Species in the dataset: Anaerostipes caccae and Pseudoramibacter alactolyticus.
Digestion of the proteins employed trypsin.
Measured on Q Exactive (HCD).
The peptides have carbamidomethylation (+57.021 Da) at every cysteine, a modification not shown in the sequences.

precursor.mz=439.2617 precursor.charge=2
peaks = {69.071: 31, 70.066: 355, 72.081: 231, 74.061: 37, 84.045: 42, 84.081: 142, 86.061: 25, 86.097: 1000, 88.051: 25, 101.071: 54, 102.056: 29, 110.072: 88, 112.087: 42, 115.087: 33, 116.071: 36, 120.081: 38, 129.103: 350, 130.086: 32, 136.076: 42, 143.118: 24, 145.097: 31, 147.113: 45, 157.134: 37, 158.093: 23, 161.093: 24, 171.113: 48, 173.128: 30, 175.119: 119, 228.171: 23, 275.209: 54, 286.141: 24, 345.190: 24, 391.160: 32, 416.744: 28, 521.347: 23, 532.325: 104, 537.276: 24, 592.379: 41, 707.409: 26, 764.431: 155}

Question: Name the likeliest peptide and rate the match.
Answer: IGDAFVKK
Confidence: 0.99

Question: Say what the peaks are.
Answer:
147.113 y1 +K
275.209 y2 +K
521.347 y4 +FV
592.379 y5 +A
707.409 y6 +D
764.431 y7 +G
171.113 b2 +IG
286.141 b3 +D
129.103 y1-H2O
130.086 y1-NH3
143.118 a2
228.171 internal VK
391.160 internal GDAF
72.081 imm V
84.081 imm K-NH3
86.097 imm L/I
120.081 imm F

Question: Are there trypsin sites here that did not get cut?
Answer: Uncut after K7; total 1.

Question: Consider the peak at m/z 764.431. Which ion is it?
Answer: Ion: y7. m/z: 764.431. Corresponds to the last 7 residues (GDAFVKK), charge 1+.